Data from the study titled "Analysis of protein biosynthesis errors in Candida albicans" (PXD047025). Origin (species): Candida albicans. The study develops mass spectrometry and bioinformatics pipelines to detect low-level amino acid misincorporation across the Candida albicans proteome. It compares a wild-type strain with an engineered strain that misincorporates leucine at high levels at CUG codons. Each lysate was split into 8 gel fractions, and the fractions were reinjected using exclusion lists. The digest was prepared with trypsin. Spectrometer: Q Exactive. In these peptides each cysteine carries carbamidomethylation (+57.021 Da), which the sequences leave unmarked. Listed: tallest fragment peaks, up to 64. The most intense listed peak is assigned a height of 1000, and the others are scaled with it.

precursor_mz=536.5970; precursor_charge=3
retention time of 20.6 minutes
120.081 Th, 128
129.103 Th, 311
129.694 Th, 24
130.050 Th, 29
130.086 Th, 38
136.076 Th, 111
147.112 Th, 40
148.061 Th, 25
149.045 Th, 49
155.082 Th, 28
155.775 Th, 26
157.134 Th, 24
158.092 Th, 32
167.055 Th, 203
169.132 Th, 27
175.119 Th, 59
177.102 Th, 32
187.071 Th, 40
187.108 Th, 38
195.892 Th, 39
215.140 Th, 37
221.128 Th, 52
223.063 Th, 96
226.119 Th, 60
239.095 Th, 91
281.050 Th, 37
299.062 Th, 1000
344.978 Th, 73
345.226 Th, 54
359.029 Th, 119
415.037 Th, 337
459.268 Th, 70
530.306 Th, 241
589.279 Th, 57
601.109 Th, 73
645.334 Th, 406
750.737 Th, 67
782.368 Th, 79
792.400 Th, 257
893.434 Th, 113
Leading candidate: QNKSQETFDANVAR
Probability correct: 0.99
Modified residues: none | Molecular formula: C66H106N22O25 | Calculated monoisotopic mass: 1606.7699 Da | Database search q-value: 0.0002 | Source protein: Large ribosomal subunit protein eL13 (RPL13, O59931) | Residues: 102-115 | Precursor neutral mass: 1606.769 Da | Residues whose order the peaks leave open: Q1-T7, V12-A13
Ion assignments: immonium F 120.08, y1-NH3 158.09, y1 175.12, b3-H2O++ 177.10, y3 345.23, y4 459.27, y5 530.31, y6 645.33, y7 792.40